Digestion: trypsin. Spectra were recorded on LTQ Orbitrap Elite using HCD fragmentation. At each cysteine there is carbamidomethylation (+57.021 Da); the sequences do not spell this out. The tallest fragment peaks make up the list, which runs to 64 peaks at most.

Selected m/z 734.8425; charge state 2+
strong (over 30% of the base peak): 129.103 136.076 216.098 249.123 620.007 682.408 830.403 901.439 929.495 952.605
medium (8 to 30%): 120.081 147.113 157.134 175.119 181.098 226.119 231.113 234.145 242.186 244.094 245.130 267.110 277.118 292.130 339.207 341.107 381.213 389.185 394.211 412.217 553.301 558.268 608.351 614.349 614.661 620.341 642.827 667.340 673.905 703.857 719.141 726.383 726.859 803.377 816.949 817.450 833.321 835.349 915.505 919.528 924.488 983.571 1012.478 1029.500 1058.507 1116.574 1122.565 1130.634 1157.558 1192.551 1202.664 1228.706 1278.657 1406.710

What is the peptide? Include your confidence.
{"EFYQAYNTAFSK": 0.99}

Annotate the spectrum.
immonium F 120.081
y1-H2O 129.103
immonium Y 136.076
y1 147.113
y2 234.145
a2 249.123
b2 277.118
y3 381.213
y5 553.301
y6 667.340
y7 830.403
y8 901.439
y9-NH3 1012.478
y9 1029.500